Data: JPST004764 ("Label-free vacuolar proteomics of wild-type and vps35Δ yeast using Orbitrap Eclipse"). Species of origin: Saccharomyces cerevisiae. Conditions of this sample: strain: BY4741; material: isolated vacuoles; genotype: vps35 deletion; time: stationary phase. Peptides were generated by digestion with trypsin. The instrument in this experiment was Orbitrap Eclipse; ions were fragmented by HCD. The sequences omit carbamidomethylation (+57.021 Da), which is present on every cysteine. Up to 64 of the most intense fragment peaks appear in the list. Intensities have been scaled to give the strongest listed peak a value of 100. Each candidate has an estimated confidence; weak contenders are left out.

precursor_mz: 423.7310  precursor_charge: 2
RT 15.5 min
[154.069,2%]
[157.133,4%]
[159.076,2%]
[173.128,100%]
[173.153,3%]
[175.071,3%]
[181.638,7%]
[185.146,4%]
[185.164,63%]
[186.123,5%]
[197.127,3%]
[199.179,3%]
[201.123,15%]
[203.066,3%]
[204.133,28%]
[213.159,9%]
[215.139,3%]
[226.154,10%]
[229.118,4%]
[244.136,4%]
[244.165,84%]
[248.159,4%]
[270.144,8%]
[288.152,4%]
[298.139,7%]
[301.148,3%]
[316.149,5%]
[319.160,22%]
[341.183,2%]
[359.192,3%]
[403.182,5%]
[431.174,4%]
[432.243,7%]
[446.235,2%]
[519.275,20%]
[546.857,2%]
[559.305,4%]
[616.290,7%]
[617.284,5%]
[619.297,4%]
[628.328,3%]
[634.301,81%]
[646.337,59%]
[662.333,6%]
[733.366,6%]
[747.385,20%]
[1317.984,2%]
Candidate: SISSLDPK, 90%
Precursor error: -2.4 ppm
Explained intensity: 48%
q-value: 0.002
Neutral mass: 845.447 Da
Explained peaks: 173.128 is a2, 175.071 is internal SS, 201.123 is b2, 226.154 is y2-H2O, 229.118 is internal LD, 244.165 is y2, 270.144 is b3-H2O, 288.152 is b3, 298.139 is internal SLD-H2O, 316.149 is internal SLD, 341.183 is y3-H2O, 359.192 is y3, 403.182 is internal SSLD, 559.305 is y5, 628.328 is y6-H2O, 646.337 is y6